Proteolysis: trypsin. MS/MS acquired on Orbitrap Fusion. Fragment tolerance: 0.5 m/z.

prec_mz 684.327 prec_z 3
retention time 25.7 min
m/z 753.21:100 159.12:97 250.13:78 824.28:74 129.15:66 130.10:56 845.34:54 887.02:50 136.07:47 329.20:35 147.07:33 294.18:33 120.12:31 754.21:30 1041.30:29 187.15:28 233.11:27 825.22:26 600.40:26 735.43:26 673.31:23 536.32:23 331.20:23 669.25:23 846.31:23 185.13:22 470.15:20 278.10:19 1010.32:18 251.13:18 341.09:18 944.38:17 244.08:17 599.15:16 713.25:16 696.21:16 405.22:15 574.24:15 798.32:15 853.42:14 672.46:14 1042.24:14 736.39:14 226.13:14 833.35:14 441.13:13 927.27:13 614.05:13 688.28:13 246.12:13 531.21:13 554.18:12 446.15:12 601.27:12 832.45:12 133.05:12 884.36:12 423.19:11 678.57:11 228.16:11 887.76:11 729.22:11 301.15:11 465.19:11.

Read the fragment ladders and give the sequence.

Converting the precursor at m/z 684.327 (3+) to neutral mass gives 2049.959 Da.

y ladder from the C-terminus, baseline water + proton = 19.018:
y1 147.07: +128.05 = K/Q
y2 294.18: +147.11 = F
y3 423.19: +129.01 = E
y4 536.32: +113.13 = L/I
y5 696.21: +159.89 = C(+57.02)
y6 753.21: +57.00 = G
y7 824.28: +71.07 = A
y8 1010.32: +186.04 = W
MH+ minus the last y ion: 1040.65 = a gap, not read here

b series, read from the N-terminus, beginning at a proton (1.007):
b2 228.16: +227.15 = a gap consistent with A + R, or K/Q + V, or L/I + N
b3 329.20: +101.04 = T
b(n) 669.25: +340.05 = a gap, not read here
b(n) 798.32: +129.07 = E
b(n) 927.27: +128.95 = E
b(n) 1041.30: +114.03 = N

The steps fix <227.15>T<340.05>EENWAGC(cam)LEF(K/Q), where a mass stands for residues that they leave open. L = Leu or Ile.

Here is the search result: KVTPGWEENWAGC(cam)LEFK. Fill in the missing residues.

227.15: KV, 227.163 by calculation
340.05: PGW, 340.154 by calculation
Total: 2049.962 Da calculated, 2049.959 Da from the precursor.

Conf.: 99%
Labelled peaks: 120.12: F immonium, 129.15: y1-H2O, 147.07: y1, 159.12: W immonium, 228.16: b2, 294.18: y2, 301.15: a3, 329.20: b3, 405.22: y3-H2O, 423.19: y3, 465.19: b5-H2O, 536.32: y4, 669.25: b6, 696.21: y5, 753.21: y6, 754.21: y6 isotope, 798.32: b7, 824.28: y7, 825.22: y7 isotope, 927.27: b8, 1010.32: y8, 1041.30: b9, 1042.24: b9 isotope